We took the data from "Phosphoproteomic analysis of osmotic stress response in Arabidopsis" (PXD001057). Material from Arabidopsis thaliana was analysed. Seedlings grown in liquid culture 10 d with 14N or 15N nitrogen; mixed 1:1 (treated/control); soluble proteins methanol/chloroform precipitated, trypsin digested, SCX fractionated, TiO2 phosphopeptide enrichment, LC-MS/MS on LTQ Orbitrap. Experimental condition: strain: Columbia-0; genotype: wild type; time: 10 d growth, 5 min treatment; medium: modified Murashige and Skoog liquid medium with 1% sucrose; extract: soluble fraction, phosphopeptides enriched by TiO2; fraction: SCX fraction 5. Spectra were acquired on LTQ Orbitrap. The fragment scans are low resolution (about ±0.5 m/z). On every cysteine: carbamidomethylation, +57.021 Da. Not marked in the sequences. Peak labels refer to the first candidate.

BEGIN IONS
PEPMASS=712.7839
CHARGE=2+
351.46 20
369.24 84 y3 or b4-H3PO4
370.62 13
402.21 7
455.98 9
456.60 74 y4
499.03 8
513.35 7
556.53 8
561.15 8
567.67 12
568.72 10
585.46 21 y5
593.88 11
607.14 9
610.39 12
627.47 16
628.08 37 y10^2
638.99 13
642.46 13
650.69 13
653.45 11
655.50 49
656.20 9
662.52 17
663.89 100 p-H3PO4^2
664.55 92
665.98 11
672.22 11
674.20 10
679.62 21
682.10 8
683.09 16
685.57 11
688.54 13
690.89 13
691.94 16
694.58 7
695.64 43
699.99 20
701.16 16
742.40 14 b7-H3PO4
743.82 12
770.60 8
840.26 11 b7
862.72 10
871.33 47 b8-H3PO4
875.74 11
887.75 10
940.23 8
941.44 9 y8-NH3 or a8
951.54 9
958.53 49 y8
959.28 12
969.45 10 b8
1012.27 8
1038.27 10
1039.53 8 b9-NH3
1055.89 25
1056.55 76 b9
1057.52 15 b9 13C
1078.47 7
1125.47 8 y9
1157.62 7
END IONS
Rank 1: GIES[Phospho]DEEESPPR [confident, 99%]
Modified residues: phosphorylation on S4
Mass error: +2.0 ppm
Explained intensity: 44%
Source protein: Protein LEO1 homolog (VIP4, Q9FNQ0)
Residues: 597-608
Protein's organism: Arabidopsis thaliana
Observed mass: 1423.553 Da